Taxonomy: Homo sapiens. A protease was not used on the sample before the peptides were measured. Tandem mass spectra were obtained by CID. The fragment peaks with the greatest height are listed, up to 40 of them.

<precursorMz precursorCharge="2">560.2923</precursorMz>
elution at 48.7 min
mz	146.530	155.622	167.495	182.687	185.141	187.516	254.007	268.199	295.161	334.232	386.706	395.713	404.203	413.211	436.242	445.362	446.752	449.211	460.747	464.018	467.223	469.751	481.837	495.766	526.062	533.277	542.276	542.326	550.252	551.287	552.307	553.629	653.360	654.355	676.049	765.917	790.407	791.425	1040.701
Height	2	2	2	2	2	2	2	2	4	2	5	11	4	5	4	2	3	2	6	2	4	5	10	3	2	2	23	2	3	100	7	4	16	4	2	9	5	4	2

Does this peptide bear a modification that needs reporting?
The answer is no.

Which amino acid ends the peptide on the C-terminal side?
That is tyrosine (Y).

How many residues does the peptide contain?
Length: 9 residues.

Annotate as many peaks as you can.
* 295.161 = y2
* 552.307 = y4
* 653.360 = y5
* 790.407 = y6
* 395.713 = y6++
* 495.766 = y8++
* 467.223 = b4
* 413.211 = b7++
* 469.751 = b8++
* 386.706 = y6-H2O++
* 436.242 = y7-H2O++
* 449.211 = b4-H2O
* 550.252 = b5-H2O
* 404.203 = b7-H2O++
* 460.747 = b8-H2O++
* 551.287 = parent-H2O++

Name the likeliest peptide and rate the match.
ETVHTTRLY
Est. probability: 0.99

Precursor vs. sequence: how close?
Using the theoretical m/z of 560.2933, one obtains an error of -1.8 ppm.

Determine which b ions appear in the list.
b4, b7 and b8.